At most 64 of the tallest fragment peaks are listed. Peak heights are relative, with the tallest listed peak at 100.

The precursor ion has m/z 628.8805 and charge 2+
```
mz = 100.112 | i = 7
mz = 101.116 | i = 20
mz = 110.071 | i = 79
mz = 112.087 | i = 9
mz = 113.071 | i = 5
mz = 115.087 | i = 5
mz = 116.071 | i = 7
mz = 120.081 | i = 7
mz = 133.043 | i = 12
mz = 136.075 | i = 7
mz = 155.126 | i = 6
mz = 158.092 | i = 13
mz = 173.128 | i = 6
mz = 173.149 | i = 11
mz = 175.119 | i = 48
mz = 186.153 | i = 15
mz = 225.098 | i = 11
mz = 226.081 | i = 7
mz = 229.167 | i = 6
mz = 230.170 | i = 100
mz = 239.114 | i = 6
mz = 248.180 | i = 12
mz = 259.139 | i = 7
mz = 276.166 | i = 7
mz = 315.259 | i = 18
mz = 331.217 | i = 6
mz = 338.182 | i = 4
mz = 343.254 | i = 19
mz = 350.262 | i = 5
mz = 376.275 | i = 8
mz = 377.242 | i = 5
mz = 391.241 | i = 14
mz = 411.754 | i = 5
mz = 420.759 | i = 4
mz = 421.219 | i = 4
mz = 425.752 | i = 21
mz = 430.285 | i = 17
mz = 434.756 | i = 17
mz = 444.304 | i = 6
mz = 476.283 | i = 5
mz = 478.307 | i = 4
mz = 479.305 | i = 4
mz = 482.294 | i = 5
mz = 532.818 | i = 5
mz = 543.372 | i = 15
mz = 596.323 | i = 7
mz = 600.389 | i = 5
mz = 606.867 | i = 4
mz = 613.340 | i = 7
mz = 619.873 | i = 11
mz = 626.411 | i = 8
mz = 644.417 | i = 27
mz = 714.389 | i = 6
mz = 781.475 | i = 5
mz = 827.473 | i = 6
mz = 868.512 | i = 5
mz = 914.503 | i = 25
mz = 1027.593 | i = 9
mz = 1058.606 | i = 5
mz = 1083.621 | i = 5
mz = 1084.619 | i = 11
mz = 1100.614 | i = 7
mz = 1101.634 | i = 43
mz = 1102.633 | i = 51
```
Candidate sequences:
1. (tmt)-ISLTHSLTR (99%)
Modifications: a TMT 6/10/11-plex tag on the N-terminus; Calculated monoisotopic mass: 1255.7451 Da; Matched intensity: 61%; Cleavages seen: 8 of 8; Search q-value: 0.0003; Precursor neutral mass: 1255.746 Da
Fragment matches:
```
mz = 100.112 | i = 7 | label = none
mz = 101.116 | i = 20 | label = none
mz = 110.071 | i = 79 | label = immonium H
mz = 112.087 | i = 9 | label = immonium R-NH3
mz = 113.071 | i = 5 | label = none
mz = 115.087 | i = 5 | label = none
mz = 116.071 | i = 7 | label = none
mz = 120.081 | i = 7 | label = none
mz = 133.043 | i = 12 | label = none
mz = 136.075 | i = 7 | label = none
mz = 155.126 | i = 6 | label = none
mz = 158.092 | i = 13 | label = y1-NH3
mz = 173.128 | i = 6 | label = none
mz = 173.149 | i = 11 | label = none
mz = 175.119 | i = 48 | label = y1
mz = 186.153 | i = 15 | label = none
mz = 225.098 | i = 11 | label = HS internal
mz = 226.081 | i = 7 | label = none
mz = 229.167 | i = 6 | label = none
mz = 230.170 | i = 100 | label = cleaved tag
mz = 239.114 | i = 6 | label = TH internal
mz = 248.180 | i = 12 | label = none
mz = 259.139 | i = 7 | label = y2-NH3
mz = 276.166 | i = 7 | label = y2
mz = 315.259 | i = 18 | label = a1
mz = 331.217 | i = 6 | label = none
mz = 338.182 | i = 4 | label = HSL internal
mz = 343.254 | i = 19 | label = b1
mz = 350.262 | i = 5 | label = none
mz = 376.275 | i = 8 | label = none
mz = 377.242 | i = 5 | label = none
mz = 391.241 | i = 14 | label = b5^2
mz = 411.754 | i = 5 | label = none
mz = 420.759 | i = 4 | label = none
mz = 421.219 | i = 4 | label = none
mz = 425.752 | i = 21 | label = b6-H2O^2
mz = 430.285 | i = 17 | label = b2
mz = 434.756 | i = 17 | label = b6^2
mz = 444.304 | i = 6 | label = none
mz = 476.283 | i = 5 | label = y4
mz = 478.307 | i = 4 | label = none
mz = 479.305 | i = 4 | label = none
mz = 482.294 | i = 5 | label = b7-H2O^2
mz = 532.818 | i = 5 | label = b8-H2O^2
mz = 543.372 | i = 15 | label = b3
mz = 596.323 | i = 7 | label = none
mz = 600.389 | i = 5 | label = none
mz = 606.867 | i = 4 | label = none
mz = 613.340 | i = 7 | label = y5
mz = 619.873 | i = 11 | label = precursor-H2O^2
mz = 626.411 | i = 8 | label = b4-H2O
mz = 644.417 | i = 27 | label = b4
mz = 714.389 | i = 6 | label = y6
mz = 781.475 | i = 5 | label = b5
mz = 827.473 | i = 6 | label = y7
mz = 868.512 | i = 5 | label = b6
mz = 914.503 | i = 25 | label = y8
mz = 1027.593 | i = 9 | label = none
mz = 1058.606 | i = 5 | label = none
mz = 1083.621 | i = 5 | label = none
mz = 1084.619 | i = 11 | label = none
mz = 1100.614 | i = 7 | label = none
mz = 1101.634 | i = 43 | label = none
mz = 1102.633 | i = 51 | label = none
```

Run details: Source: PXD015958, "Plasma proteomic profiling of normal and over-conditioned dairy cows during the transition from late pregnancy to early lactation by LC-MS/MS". The sample material stems from Bos taurus. The study asks how the plasma proteome of dairy cows changes during the transition from late pregnancy to early lactation, and whether it differs between over-conditioned (high body condition score) and normal cows. Plasma from 5 cows per group at days -49, +7 and +21 relative to calving was measured by TMT 10plex quantitative proteomics, with a pooled internal standard in each plex. Experimental condition: strain: Holstein; material: blood plasma. Digest: trypsin. Spectra from Q Exactive Plus.